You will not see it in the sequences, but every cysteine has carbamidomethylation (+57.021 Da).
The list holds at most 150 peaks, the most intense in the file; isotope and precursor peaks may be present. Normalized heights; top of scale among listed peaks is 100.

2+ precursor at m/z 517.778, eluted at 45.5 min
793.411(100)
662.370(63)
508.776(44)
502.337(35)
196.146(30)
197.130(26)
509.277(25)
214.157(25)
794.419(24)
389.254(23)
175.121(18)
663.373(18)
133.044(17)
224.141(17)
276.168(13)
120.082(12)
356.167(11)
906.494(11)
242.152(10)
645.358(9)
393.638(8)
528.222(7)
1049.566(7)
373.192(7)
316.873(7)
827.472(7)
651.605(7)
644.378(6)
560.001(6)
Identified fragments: 133.044 C(cam) immonium, 175.121 y1, 214.157 a2, 224.141 b2-H2O, 242.152 b2, 276.168 y2, 356.167 b3-NH3, 373.192 b3, 389.254 y3, 502.337 y4, 508.776 parent-H2O^2, 509.277 parent-H2O^2 isotope, 662.370 y5, 663.373 y5 isotope, 793.411 y6, 794.419 y6 isotope, 906.494 y7
Peptide call: QLMCLLTR
P(correct): 0.99
PTMs: only the fixed ones
Molecular formula: C43H79N13O12S2
Theoretical neutral mass: 1033.5413 Da
Share of listed intensity explained: 78%
Cleavages seen: 7 of 7
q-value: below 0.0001
Order not shown by the fragments: none

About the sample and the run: The protein sample was treated with trypsin for digestion. For these measurements the instrument was Orbitrap Exploris 480 and fragmentation was done by HCD.